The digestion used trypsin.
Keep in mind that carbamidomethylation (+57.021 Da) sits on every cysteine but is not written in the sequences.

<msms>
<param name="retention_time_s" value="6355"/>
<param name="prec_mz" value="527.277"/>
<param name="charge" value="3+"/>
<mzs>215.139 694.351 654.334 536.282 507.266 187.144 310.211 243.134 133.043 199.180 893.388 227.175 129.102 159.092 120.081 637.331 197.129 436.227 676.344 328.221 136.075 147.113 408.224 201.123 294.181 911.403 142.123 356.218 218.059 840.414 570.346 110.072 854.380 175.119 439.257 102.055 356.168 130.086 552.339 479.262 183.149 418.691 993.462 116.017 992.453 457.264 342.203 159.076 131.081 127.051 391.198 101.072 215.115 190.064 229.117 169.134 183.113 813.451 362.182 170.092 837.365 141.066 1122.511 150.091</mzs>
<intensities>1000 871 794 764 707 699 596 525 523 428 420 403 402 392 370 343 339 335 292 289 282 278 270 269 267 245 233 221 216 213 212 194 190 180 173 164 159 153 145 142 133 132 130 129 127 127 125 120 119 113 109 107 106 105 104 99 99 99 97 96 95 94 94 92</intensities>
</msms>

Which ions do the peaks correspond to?
immonium E 102.055 | immonium F 120.081 | y1-H2O 129.102 | y1-NH3 130.086 | int GT-CO 131.081 | immonium C(cam) 133.043 | int GT-H2O 141.066 | y1 147.113 | int GT 159.076 | a2 187.144 | int GC-CO 190.064 | b2-H2O 197.129 | int LL-CO 199.180 | int EV-CO 201.123 | b2 215.139 | int GC 218.059 | int LL 227.175 | int EV 229.117 | int LE 243.134 | y2 294.181 | b3-H2O 310.211 | b3 328.221 | int LEV 342.203 | int LLE 356.218 | y3-NH3 391.198 | y3 408.224 | y8-H2O++ 418.691 | int TLLE 457.264 | y4 479.262 | y5 536.282 | b5-H2O 552.339 | b5 570.346 | y6 637.331 | y7-H2O 676.344 | y7 694.351 | y8 854.380 | y9-H2O 893.388 | y9 911.403 | y10-H2O 992.453 | y10-H2O M+1 993.462

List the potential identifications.
LTLLEVGCGTGANFK
Assignment confidence: 99%

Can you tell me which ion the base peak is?
m/z 215.139 is b2: the first 2 residues (LT), charge 1+.

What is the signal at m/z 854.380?
m/z 854.380 is identified as y8, representing the last 8 residues (CGTGANFK), charge 1+.

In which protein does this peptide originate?
Methyltransferase hypoxia inducible domain containing 1 (Methig1, Q76I26), residues 72 to 86; the same sequence is also encoded elsewhere (other genes: 3).

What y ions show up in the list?
y1, y2, y3, y4, y5, y6, y7, y8 and y9.